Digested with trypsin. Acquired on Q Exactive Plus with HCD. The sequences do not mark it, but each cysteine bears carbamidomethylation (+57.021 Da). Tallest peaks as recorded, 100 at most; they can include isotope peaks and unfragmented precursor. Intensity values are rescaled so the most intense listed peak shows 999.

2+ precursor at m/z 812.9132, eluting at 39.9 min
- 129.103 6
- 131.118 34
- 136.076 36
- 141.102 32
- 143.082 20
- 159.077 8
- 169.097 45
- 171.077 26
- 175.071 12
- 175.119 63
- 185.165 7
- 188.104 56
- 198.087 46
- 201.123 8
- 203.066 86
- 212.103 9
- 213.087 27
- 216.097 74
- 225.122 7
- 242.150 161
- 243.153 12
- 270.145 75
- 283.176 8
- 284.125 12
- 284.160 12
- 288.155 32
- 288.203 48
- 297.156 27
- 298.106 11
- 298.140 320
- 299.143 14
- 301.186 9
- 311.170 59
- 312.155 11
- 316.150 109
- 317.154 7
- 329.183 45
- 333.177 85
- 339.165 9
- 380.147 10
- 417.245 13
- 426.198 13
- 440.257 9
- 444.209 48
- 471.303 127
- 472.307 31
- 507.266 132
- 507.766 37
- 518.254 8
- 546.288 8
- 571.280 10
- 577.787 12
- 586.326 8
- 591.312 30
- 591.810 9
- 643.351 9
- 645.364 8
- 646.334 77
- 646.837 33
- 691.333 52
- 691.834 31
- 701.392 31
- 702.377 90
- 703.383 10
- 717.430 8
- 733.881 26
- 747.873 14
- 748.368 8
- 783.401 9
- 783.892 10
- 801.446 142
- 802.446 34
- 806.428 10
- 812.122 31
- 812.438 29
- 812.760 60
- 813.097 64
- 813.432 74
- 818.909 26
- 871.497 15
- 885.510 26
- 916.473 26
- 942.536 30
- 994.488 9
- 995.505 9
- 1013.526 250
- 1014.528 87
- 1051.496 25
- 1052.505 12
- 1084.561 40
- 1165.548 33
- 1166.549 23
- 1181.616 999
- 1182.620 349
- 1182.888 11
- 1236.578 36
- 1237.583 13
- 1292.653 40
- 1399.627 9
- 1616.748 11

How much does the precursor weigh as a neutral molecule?
Neutral mass = 2 × (m/z − 1.00728) = 1623.812 Da.

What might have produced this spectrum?
DSLQPAPDVGVEELR (prob. 0.99)

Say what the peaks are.
175.119 y1 +R
288.203 y2 +L
417.245 y3 +E
546.288 y4 +E
702.377 y6 +GV
801.446 y7 +V
916.473 y8 +D
1013.526 y9 +P
507.266 y9 2+
1084.561 y10 +A
1181.616 y11 +P
591.312 y11 2+
203.066 b2 +DS
316.150 b3 +L
444.209 b4 +Q
1292.653 y12-NH3
646.334 y12-H2O 2+
298.140 b3-H2O
426.198 b4-H2O
175.071 a2
288.155 a3
141.102 int(PA-CO)
169.097 int(PA)
201.123 int(SL)
213.087 int(PD)
242.150 int(LQ)
284.125 int(APD)
297.156 int(QPA)
312.155 int(PDV)
243.153 int(LQ) M+1
299.143 b3-H2O M+1
317.154 b3 M+1
507.766 y9 2+ M+1
591.810 y11 2+ M+1
646.837 y12-H2O 2+ M+1
703.383 y6 M+1
802.446 y7 M+1
1014.528 y9 M+1
1182.620 y11 M+1
Further peaks fit a co-eluting peptide: NTIVASAYDTYANGGMYGDPAKR, 3+, precursor 812.38. Ions: b2 216.097, b3 329.183, y4 471.303, y6 643.351, y10 1051.496, y11 1165.548, y12 1236.578